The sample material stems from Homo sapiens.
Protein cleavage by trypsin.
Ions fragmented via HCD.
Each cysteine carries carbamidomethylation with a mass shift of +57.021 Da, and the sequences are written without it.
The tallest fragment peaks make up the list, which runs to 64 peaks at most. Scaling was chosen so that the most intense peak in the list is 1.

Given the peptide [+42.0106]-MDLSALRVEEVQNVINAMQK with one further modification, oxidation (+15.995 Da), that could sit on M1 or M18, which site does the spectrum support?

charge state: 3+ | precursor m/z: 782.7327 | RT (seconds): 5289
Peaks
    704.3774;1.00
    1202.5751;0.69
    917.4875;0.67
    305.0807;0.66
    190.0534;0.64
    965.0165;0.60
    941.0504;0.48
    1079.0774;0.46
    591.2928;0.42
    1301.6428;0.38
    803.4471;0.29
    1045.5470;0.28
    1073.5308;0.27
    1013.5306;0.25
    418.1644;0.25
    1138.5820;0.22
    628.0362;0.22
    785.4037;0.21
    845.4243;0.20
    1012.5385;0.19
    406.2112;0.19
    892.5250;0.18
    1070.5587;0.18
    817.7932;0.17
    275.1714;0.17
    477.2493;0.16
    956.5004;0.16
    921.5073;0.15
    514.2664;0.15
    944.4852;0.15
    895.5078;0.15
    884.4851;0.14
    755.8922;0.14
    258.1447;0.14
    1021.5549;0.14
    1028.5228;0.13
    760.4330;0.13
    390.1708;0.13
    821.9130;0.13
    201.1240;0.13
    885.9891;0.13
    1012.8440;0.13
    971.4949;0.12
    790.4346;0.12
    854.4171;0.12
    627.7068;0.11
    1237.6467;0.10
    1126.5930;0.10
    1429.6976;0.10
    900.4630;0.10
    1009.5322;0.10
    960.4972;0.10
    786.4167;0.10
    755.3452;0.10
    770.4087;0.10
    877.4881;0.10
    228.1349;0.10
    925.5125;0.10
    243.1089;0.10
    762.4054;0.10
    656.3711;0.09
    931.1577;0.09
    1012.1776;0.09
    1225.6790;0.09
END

The site is M1, that is, [+42.0106]-M[+15.9949]DLSALRVEEVQNVINAMQK. What is seen for y6 at 704.3774, y8 at 917.4875 and b10 at 1202.5751 fits M1 and does not fit M18.

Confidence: 99%
What each peak is:
190.0534 b1
201.1240 int(LS)
228.1349 int(VQ)
243.1089 int(QN)
258.1447 y2-NH3
275.1714 y2
305.0807 b2
390.1708 a3
406.2112 y3
418.1644 b3
477.2493 y4
514.2664 int(RVEE)
591.2928 y5
704.3774 y6
786.4167 y7-NH3
803.4471 y7
821.9130 b14++
845.4243 b7
885.9891 y15++
900.4630 y8-NH3
917.4875 y8
921.5073 y16++
944.4852 b8
956.5004 y17-NH3++
965.0165 y17++
1009.5322 b9-CH4SO
1021.5549 y18++
1028.5228 y9-NH3
1045.5470 y9
1070.5587 y19-NH3++
1073.5308 b9
1079.0774 y19++
1138.5820 b10-CH4SO
1202.5751 b10
1237.6467 b11-CH4SO
1301.6428 b11
1429.6976 b12